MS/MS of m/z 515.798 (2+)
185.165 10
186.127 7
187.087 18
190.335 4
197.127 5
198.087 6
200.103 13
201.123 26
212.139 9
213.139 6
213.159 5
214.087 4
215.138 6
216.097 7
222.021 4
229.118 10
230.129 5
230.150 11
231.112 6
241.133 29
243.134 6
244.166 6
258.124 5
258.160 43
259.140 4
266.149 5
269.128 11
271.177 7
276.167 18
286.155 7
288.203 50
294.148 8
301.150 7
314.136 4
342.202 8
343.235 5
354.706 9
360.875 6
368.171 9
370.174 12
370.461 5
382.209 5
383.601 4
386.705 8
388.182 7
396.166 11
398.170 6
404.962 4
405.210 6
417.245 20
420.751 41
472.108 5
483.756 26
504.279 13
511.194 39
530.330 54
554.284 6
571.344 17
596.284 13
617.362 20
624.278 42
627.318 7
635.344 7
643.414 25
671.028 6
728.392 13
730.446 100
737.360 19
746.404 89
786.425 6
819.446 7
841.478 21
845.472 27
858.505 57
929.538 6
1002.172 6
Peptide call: TAQSILELR [high]
Elemental formula: C44H79N13O15 | Neutral mass: 1029.581 Da | Residues whose order the peaks leave open: L8-R9
Ion assignments:
271.177  y2-NH3
288.203  y2
301.150  b3
370.174  b4-H2O
388.182  b4
417.245  y3
420.751  y7-H2O^2
530.330  y4
643.414  y5
730.446  y6
841.478  y7-NH3
858.505  y7
929.538  y8
Another precursor seems to contribute: WVELVETR, 2+, precursor 516.28. Ions: y2 276.167, b2 286.155, y3 405.210, y4 504.279, y5 617.362, y6 746.404, y7 845.472

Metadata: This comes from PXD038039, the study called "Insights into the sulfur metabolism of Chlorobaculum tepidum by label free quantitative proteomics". The sample analysed here came from Chlorobaculum tepidum TLS. Sample details: material: whole cell lysate; time: 20 hours post incubation. Digestion was done with trypsin. Fragmented using HCD.